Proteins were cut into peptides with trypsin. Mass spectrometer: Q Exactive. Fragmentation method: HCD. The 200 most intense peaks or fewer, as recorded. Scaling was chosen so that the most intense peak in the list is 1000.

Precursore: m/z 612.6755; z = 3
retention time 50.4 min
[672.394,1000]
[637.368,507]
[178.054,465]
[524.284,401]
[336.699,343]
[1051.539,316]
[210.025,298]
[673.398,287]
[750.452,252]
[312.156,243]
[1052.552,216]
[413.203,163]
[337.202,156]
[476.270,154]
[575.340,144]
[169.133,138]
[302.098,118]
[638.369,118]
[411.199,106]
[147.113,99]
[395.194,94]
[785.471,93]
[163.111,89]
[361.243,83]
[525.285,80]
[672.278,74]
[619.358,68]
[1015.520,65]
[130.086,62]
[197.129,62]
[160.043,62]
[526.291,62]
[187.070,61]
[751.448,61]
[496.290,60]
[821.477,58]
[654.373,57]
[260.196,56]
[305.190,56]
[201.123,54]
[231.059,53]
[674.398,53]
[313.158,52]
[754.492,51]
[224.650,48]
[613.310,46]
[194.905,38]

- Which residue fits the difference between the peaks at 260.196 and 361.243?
  Peak-to-peak difference 101.047; matches threonine (T), residue mass 101.048.

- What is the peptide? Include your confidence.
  {"TTAHLIIADDLPVDTLK": "99%"}

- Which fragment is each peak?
  147.113 is y1 | 260.196 is y2 | 361.243 is y3 | 476.270 is y4 | 575.340 is y5 | 672.394 is y6 | 336.699 is y6++ | 785.471 is y7 | 1015.520 is y9 | 411.199 is b4 | 524.284 is b5 | 637.368 is b6 | 750.452 is b7 | 821.477 is b8 | 1051.539 is b10 | 130.086 is y1-NH3 | 654.373 is y6-H2O | 619.358 is b6-H2O | 496.290 is a5 | 169.133 is int PV-CO | 187.070 is int AD | 197.129 is int PV | 231.059 is int DD | 302.098 is int ADD | 312.156 is int PVD | 413.203 is int PVDT | 313.158 is int PVD isotope | 337.202 is y6++ isotope | 525.285 is b5 isotope | 638.369 is b6 isotope | 673.398 is y6 isotope | 674.398 is y6 2nd isotope

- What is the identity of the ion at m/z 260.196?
  That peak, m/z 260.196, is y2: the last 2 residues (LK), charge 1+.

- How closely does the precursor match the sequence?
  The deviation from the calculated m/z of 612.6753 is +0.3 ppm.